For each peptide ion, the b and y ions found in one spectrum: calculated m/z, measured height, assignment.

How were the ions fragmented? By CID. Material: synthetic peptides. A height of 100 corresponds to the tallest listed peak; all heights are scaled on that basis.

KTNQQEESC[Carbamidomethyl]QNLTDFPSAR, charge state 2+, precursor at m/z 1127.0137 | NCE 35
333.19 1 y3+
344.19 1 b3+
430.24 22 y4+
472.25 1 b4+
577.31 100 y5+
600.31 2 b5+
617.26 1 b10++
654.80 1 y11++
674.28 1 b11++
692.34 10 y6+
698.32 2 y12++
729.35 5 b6+
781.35 1 b13++
793.38 22 y7+
827.36 1 y14++
858.40 10 b7+
891.39 1 y15++
906.47 9 y8+
912.40 1 b15++
945.43 4 b8+
955.42 1 y16++
1004.44 2 b17++
1012.44 2 y17++
1020.51 17 y9+
1062.97 6 y18++
1105.46 9 b9+
1148.57 7 y10+
1233.52 7 b10+
1308.60 13 y11+
1347.56 6 b11+
1395.63 36 y12+
1460.64 14 b12+
1524.67 22 y13+
1561.69 7 b13+
1653.72 14 y14+
1676.72 89 b14+
1781.78 6 y15+
1823.79 16 b15+
1909.83 2 y16+
1920.84 2 b16+

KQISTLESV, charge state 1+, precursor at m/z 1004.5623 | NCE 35
334.16 1 y3+
370.24 11 b3+
447.24 2 y4+
457.28 8 b4+
548.29 1 y5+
558.32 14 b5+
635.32 10 y6+
671.41 53 b6+
748.41 8 y7+
800.45 100 b7+
876.47 8 y8+
887.48 63 b8+

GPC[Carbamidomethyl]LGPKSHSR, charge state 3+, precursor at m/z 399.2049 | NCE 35
155.08 5 b2+
175.12 5 y1+
200.11 3 y3++
243.62 5 y4++
262.15 5 y2+
307.67 4 y5++
315.11 16 b3+
355.69 4 b7++
356.20 16 y6++
384.71 52 y7++
399.20 1 b8++
399.21 1 y3+
428.20 10 b4+
441.25 48 y8++
467.73 8 b9++
485.22 16 b5+
486.24 14 y4+
511.25 5 b10++
521.27 100 y9++
569.79 12 y10++
582.27 2 b6+
614.34 2 y5+
710.37 1 b7+
711.39 2 y6+
768.41 1 y7+
797.40 1 b8+
881.50 1 y8+